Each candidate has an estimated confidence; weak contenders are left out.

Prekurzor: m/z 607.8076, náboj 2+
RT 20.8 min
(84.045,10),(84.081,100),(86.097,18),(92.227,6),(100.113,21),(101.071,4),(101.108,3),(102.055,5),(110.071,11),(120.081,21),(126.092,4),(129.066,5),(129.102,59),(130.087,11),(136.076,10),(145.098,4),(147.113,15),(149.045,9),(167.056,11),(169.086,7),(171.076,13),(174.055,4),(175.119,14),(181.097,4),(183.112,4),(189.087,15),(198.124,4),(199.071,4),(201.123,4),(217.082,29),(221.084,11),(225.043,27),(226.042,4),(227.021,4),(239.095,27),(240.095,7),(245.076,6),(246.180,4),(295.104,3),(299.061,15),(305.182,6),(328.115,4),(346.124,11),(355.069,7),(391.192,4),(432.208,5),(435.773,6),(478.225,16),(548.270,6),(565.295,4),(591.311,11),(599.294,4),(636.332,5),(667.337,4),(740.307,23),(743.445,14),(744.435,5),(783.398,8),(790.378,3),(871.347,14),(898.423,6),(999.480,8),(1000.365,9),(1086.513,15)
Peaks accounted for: 147.113 (y1 +K), 246.180 (y2 +V), 565.295 (y4 +W(diox)T), 636.332 (y5 +A), 783.398 (y6 +F), 898.423 (y7 +D), 999.480 (y8 +T), 1086.513 (y9 +S), 432.208 (b4), 129.102 (y1-H2O), 130.087 (y1-NH3), 548.270 (y4-NH3), 198.124 (b2-H2O), 101.108 (a1), 599.294 (p-NH3^2), 84.081 (K-NH3 immonium), 120.081 (F immonium)
Candidates: {"KSTDFAW(diox)TVK": "90%"}
Modifications: dioxidation on W7; Bond coverage: 8 of 9; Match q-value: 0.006; Organism: Drosophila melanogaster; Neutral mass: 1213.601 Da; Residues the ladder does not order: W7-T8

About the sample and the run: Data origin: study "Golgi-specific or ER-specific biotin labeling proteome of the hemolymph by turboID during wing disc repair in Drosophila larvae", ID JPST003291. The material is from Drosophila melanogaster. Sample details: material: larval hemolymph; genotype: fat body Mgat2-V5-TurboID (Golgi-targeted); treatment: wing disc ablation. Proteins were subjected to digestion with trypsin. Recorded with HCD fragmentation (instrument: Q Exactive).